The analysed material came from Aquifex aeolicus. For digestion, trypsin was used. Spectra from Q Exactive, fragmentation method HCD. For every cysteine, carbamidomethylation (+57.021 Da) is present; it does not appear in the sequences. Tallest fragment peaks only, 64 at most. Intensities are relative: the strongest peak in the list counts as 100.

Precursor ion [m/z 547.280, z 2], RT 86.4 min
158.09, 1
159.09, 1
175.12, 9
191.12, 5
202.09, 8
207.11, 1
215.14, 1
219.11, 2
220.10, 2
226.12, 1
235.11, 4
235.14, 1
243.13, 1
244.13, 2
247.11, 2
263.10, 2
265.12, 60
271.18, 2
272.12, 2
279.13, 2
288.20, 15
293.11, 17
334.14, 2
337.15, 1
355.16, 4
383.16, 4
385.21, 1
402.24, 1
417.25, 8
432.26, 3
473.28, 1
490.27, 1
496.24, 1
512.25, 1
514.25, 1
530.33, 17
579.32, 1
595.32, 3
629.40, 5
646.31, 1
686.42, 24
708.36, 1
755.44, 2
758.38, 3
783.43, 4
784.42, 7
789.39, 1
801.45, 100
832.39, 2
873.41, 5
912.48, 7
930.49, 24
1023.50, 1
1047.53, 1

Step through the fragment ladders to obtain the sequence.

Converting the precursor at m/z 547.280 (2+) to neutral mass gives 1092.545 Da.

Take water plus a proton (19.018) as the start and read the y series from the C-terminus:
y1 175.12: +156.10 = R
y2 288.20: +113.08 = L/I
y3 417.25: +129.05 = E
y4 530.33: +113.08 = L/I
y5 629.40: +99.07 = V
y6 686.42: +57.02 = G
y7 801.45: +115.03 = a mass that would fit D
y8 930.49: +129.04 = E
Spacing between the final y ion and MH+: 163.06 = Y

Reading, N- to C-terminus: YE{115.03}GVLELR (unresolved stretches are given as masses). Any L could be I.

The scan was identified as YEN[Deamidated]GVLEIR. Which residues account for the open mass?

115.03 Da is N[Deamidated], whose residues add up to 115.027.
Its calculated mass is 1092.545 Da, and the precursor gives 1092.545.

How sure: confident, 99%
Fragment assignments: y1 = 175.12 | y2 = 288.20 | y3 = 417.25 | y4 = 530.33 | y5 = 629.40 | y6 = 686.42 | y7 = 801.45 | y8 = 930.49 | b2 = 293.11 | y1-NH3 = 158.09 | y2-NH3 = 271.18 | y7-H2O = 783.43 | y7-NH3 = 784.42 | y8-H2O = 912.48 | a2 = 265.12 | int. LE-CO = 215.14 | int. LE = 243.13 | int. N[Deamidated]GV = 272.12 | int. N[Deamidated]GVL = 385.21